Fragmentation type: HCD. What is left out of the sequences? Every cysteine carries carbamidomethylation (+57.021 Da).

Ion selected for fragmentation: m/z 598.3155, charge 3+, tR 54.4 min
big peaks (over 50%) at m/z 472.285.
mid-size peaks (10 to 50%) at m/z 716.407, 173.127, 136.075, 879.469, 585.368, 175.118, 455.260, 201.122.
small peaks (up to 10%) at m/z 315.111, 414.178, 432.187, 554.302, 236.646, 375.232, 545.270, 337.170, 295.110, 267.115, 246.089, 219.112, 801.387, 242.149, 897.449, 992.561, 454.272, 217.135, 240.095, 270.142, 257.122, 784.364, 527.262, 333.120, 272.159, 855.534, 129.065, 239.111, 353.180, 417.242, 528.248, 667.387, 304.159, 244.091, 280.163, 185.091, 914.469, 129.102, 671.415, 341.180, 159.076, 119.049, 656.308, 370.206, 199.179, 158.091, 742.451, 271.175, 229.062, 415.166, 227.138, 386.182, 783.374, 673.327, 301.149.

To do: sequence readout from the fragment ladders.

Neutral mass 1791.925 Da (precursor m/z 598.3155, 3+).

The y-ion series, read from the C-terminus, with a start of 19.018 (water plus a proton):
y1 175.118: +156.100 = R
y3 375.232: +200.114 = a gap that could be L/I + S, or T + V
y4 472.285: +97.053 = P
y5 585.368: +113.083 = L/I
y6 716.407: +131.039 = M
y7 879.469: +163.062 = Y
y8 992.561: +113.092 = L/I
Mass difference, last y ion to MH+: 800.37 = a gap, not read here

Start at 1.007 (a proton) and follow the b series from the N-terminus:
b2 246.089: +245.082 = a gap that could be M + N
b3 333.120: +87.031 = S
b4 432.187: +99.067 = V
b5 545.270: +113.083 = L/I
b6 673.327: +128.057 = Q
b7 801.387: +128.060 = Q
b8 914.469: +113.082 = L/I

Partial sequence: <gap 245.082>SVLQQLYMLP<gap 200.114>R. I and L are not distinguished.

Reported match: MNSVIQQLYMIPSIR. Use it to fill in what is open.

MN weighs 245.083, for the gap of 245.082.
SI weighs 200.116, for the gap of 200.114.
Peptide mass: 1791.938 Da (calculated).

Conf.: 0.99
Assignments:
imm(Y): 136.075
y1-NH3: 158.091
int. SI-CO: 173.127
y1: 175.118
int. PS: 185.091
int. SI: 201.122
b2-NH3: 229.062
y4++: 236.646
int. IQ: 242.149
b2: 246.089
int. QQ: 257.122
int. YM-CO: 267.115
y2-NH3: 271.175
int. YM: 295.110
int. NSV: 301.149
b3-H2O: 315.111
b3: 333.120
int. IQQ: 370.206
y3: 375.232
b4-H2O: 414.178
b4-NH3: 415.166
b4: 432.187
y4-H2O: 454.272
y4-NH3: 455.260
y4: 472.285
b5-H2O: 527.262
b5-NH3: 528.248
b5: 545.270
y5: 585.368
b6-NH3: 656.308
b6: 673.327
y6: 716.407
b7-H2O: 783.374
b7-NH3: 784.364
b7: 801.387
y7: 879.469
b8-NH3: 897.449
b8: 914.469
y8: 992.561